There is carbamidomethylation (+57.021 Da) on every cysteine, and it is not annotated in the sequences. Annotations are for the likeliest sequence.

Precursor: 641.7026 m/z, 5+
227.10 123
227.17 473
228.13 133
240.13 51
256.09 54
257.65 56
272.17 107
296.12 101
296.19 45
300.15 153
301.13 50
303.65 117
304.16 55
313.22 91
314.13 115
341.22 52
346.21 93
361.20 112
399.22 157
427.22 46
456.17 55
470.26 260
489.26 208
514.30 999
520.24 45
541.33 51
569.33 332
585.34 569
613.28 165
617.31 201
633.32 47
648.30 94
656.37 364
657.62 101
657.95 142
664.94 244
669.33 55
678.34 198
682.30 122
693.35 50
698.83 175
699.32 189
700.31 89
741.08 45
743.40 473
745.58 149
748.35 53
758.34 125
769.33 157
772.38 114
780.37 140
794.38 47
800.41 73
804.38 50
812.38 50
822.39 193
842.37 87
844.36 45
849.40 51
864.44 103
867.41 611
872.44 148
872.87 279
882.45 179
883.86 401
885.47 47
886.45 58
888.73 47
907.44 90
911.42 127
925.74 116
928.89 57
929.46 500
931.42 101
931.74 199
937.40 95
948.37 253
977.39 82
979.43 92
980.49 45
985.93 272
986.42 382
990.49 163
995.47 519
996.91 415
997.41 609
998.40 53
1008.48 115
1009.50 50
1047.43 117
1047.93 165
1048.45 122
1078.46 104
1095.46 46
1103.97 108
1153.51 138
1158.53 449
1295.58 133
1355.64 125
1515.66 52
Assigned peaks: 227.17 b2, 296.19 b3-H2O, 361.20 y2, 489.26 y3, 617.31 y4, 648.30 y9++, 664.94 y16+++, 758.34 y11++, 780.37 y5, 844.36 y13++, 849.40 y6-H2O, 867.41 y6, 872.87 y14++, 882.45 b8-NH3, 931.42 y23+++, 948.37 y15++, 995.47 y7, 996.91 y16++, 997.41 y16++ iso1, 1047.43 y17++, 1047.93 y17++ iso1, 1095.46 y18-NH3++, 1103.97 y18++, 1153.51 y19++, 1158.53 y8, 1295.58 y9, 1515.66 y11
Possible identities: {"ILSVENDKVLTPEGGDGYHYQSYQQWR with a sodium ion in place of a proton (+21.982 Da); the site is not settled": "90%"}
Organism: Streptococcus mutans
Measured neutral mass: 3203.477 Da

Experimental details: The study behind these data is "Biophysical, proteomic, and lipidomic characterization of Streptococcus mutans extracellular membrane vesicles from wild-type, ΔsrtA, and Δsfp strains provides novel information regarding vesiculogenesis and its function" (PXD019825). This sample is of Streptococcus mutans serotype C origin. Digestion of the proteins employed trypsin. Instrument used: Q Exactive HF.